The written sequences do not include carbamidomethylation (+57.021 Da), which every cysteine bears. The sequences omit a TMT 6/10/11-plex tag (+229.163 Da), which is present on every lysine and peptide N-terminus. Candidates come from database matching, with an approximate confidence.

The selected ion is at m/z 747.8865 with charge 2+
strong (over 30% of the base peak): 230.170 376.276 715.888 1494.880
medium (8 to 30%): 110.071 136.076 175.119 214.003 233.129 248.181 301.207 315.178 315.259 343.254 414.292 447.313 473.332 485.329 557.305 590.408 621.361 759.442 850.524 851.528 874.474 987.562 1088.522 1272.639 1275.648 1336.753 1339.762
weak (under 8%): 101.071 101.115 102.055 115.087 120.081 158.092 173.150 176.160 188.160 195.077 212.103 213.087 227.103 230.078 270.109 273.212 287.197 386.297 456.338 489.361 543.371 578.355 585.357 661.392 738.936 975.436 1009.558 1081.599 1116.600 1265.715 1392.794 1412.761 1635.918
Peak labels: y1 +R (175.119), b1 +L (343.254), b2 +L (456.338), b3 +S (543.371), b5 +SE (759.442), b6 +D (874.474), b7 +I (987.562), b8 +E (1116.600), y1-NH3 (158.092), y3-CH4SO (315.178), y5-CH4SO (557.305), y9-CH4SO (975.436), y10-CH4SO (1088.522), a1 (315.259), precursor-CH4SO++ (715.888), immonium E (102.055), whole tag (230.170)
Assignment: LLSSEDIEGM[Oxidation]R
Estimated confidence: 90%
Mass error: -0.9 ppm
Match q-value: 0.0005
Protein match: Methionine aminopeptidase 1 (METAP1, P53582)
Precursor neutral mass: 1493.758 Da

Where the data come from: Origin (species): Homo sapiens. Sample details: material: esophageal biopsy; multiplexed: Barrett's esophagus, paired adjacent normal and non-Barrett's control biopsies. Protein digestion was performed with trypsin. Mass spectrometer: Q Exactive HF-X. The peak lists were processed by MaxQuant, which moves fragments of known charge to their 1+ m/z.